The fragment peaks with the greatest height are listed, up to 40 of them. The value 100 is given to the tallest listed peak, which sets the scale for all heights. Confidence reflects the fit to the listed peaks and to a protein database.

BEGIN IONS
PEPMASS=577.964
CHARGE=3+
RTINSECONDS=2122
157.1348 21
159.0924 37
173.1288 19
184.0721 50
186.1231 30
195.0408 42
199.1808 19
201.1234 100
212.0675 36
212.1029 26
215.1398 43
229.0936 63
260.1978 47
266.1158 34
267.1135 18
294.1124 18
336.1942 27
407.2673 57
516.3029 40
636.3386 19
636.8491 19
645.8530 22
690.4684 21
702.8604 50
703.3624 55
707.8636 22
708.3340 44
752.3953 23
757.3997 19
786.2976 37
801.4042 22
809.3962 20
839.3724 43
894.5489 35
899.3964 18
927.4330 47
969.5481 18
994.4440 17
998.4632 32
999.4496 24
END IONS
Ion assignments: 260.20 is y2, 407.27 is y3, 690.47 is y6, 894.55 is y8, 516.30 is y9 2+, 702.86 is y12 2+, 752.40 is y13 2+, 229.09 is b2, 636.34 is y11-H2O 2+, 212.07 is b2-NH3, 703.36 is y12 2+ 13C
Possible peptides:
1) NNVDEEHGFALVFIK	99%
Theoretical neutral mass: 1730.8628 Da | Matched intensity: 33% | Backbone bonds with an ion: 7 of 14 | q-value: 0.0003 | Precursor neutral mass: 1730.870 Da | Residues the ladder does not order: D4-E6, G8-F9, A10-V12, I14-K15

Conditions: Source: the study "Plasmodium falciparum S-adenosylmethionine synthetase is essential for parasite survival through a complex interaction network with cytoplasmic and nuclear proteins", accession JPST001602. Sample details: organism: Plasmodium falciparum; strain: NF54; extract: streptavidin pull-down of biotinylated proteins; method: nanoLC-MS/MS Orbitrap Exploris 480 DDA positive mode. The protease here was trypsin. MS2 fragmentation method: HCD.